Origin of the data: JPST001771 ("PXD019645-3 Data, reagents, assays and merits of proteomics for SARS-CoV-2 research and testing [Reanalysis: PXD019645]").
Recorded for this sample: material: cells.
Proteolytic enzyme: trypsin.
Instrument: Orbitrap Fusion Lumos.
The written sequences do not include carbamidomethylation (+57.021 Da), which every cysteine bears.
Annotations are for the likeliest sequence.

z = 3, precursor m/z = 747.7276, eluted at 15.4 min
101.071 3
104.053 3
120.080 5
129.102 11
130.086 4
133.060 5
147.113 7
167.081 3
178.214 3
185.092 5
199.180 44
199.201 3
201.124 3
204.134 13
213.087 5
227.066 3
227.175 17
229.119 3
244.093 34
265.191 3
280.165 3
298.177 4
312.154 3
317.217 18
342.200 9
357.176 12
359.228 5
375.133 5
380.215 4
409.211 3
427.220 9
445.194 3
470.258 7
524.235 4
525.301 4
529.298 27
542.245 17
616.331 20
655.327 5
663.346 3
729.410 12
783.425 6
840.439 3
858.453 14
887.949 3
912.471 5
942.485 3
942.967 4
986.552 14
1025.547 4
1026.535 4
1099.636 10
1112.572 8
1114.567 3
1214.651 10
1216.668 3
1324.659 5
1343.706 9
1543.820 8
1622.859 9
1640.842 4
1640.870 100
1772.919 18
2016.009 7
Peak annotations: y1+ (147.113), y2+ (204.134), y3+ (317.217), y5+ (529.298), y6+ (616.331), y7+ (729.410), y8+ (858.453), y9+ (986.552), y10+ (1099.636), y11+ (1214.651), y12+ (1343.706), y14+ (1543.820), y15+ (1640.870), b2+ (227.175), b3+ (342.200), b4+ (470.258), y1-H2O+ (129.102), y1-NH3+ (130.086), y8-H2O+ (840.439), y12-H2O++ (663.346), y15-H2O+ (1622.859), a2+ (199.180), internal PS-H2O (167.081), internal PS (185.092), internal SL (201.124), internal PD (213.087), internal LD (229.119), internal DQ (244.093), internal PSL-H2O (280.165), internal PSL (298.177), internal LDQ (357.176), internal DQM (375.133), internal PSLE (427.220), internal SLED (445.194), internal PSLED (542.245), internal PSLEDL (655.327), imm(Q) (101.071), imm(M) (104.053)
Likeliest peptide: LLDQMPSLEDLKELSPDLGK (secure, 99%)
Formula: C98H165N23O34S
Mass error: -0.0 ppm
Precursor neutral mass: 2240.161 Da
Stretches of unproven order: S7-L8, P16-D17